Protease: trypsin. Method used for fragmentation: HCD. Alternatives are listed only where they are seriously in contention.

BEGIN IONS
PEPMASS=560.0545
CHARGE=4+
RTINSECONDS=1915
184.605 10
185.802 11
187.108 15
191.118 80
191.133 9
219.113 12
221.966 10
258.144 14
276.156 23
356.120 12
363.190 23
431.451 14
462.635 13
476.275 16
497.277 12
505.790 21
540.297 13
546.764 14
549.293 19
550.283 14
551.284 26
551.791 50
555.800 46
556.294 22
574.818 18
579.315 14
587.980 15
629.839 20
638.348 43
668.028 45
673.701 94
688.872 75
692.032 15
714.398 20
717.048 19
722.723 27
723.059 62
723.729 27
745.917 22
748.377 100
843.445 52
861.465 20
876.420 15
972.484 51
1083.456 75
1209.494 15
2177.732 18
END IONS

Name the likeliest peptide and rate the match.
AFTRGSQLTQHQRIHISEK, probability 99%

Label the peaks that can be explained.
191.118 a2+
219.113 b2+
258.144 y2-H2O+
276.156 y2+
363.190 y3+
476.275 y4+
497.277 y12+++
505.790 y8++
550.283 internal-QHQR
555.800 p-NH3++++
587.980 b15+++
629.839 y10-NH3++
638.348 y10++
673.701 y17+++
688.872 y11++
722.723 y18+++
723.059 y18+++ 13C
748.377 b7+
843.445 b8-H2O+
861.465 b8+

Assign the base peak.
The ion at m/z 748.377 is b7+, corresponding to the first 7 residues (AFTRGSQ), charge 1+.

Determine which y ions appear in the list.
y2, y3, y4, y8, y10, y11, y12, y17 and y18.

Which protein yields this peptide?
Zinc finger protein 420 (ZNF420, Q8TAQ5), residues 651 to 669.

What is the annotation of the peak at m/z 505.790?
It is y8++ at m/z 505.790: the last 8 residues (QRIHISEK), charge 2+.